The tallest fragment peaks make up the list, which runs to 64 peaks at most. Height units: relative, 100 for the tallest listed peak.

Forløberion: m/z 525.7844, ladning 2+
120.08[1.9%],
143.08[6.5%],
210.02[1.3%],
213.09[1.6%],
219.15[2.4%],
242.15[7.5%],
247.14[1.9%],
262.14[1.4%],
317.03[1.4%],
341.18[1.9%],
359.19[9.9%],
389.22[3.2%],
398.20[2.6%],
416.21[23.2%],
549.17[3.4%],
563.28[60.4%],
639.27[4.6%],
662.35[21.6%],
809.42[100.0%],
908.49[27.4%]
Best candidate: (+43.01)-VVFVFGPDK (85%) / anything else (15%)
Molecular formula: C51H75N11O13
Calculated mass: 1049.5546 Da
Bonds covered: 7 of 8
Protein match: Peroxiredoxin-6 (PRDX6, P30041)
Position in protein: 133-141
Species: Homo sapiens
Precursor neutral mass: 1049.554 Da
Peaks accounted for: 120.08 Imm-F, 143.08 b1, 213.09 internal PD, 219.15 internal VF-CO, 242.15 b2, 247.14 internal VF, 262.14 y2, 341.18 y3-H2O, 359.19 y3, 389.22 b3, 398.20 y4-H2O, 416.21 y4, 563.28 y5, 662.35 y6, 809.42 y7, 908.49 y8

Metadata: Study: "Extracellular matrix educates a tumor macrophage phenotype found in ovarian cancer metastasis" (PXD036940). The sample was sourced from Homo sapiens. Sample conditions: clinical group: ovarian cancer metastasis; extract: ECM enrichment, urea solubilization, trypsin digest. Cleavage enzyme: trypsin. Instrument for these spectra: Q Exactive.